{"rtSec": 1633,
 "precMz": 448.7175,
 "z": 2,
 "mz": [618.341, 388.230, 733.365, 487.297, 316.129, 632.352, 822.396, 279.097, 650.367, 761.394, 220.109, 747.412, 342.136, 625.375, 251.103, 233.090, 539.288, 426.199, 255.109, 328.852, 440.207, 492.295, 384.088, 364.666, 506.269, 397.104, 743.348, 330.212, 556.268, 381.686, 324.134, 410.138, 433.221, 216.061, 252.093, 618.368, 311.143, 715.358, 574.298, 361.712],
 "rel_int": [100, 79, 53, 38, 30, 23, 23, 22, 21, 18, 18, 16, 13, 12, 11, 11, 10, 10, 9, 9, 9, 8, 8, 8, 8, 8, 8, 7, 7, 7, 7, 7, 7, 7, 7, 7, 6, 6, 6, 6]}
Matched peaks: 618.34 = y6 | 388.23 = y4 | 733.37 = y7 | 487.30 = y5 | 279.10 = b2 | 251.10 = a2 | 440.21 = p-NH3^2 | 410.14 = b3 | 715.36 = y7-H2O
Proposed peptide: YDMVGVGR
Match probability: 98%
Elemental formula: C38H61N11O12S
Monoisotopic mass: 895.4222 Da
Bond coverage: 4 of 7
Protein: Old yellow enzyme (OYE)-family NADH:flavin oxidoreductase (CCNA_02213, A0A0H3C8H7)
Protein's organism: Caulobacter vibrioides
Specificity: one end was not made by the enzyme
Stretches of unproven order: G5-R8

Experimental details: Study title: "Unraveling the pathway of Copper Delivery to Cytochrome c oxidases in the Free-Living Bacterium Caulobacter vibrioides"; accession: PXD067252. Sample from Caulobacter vibrioides NA1000. Sample conditions: strain: NA1000; material: whole cells. The sample was digested using trypsin. Recorded on timsTOF Pro.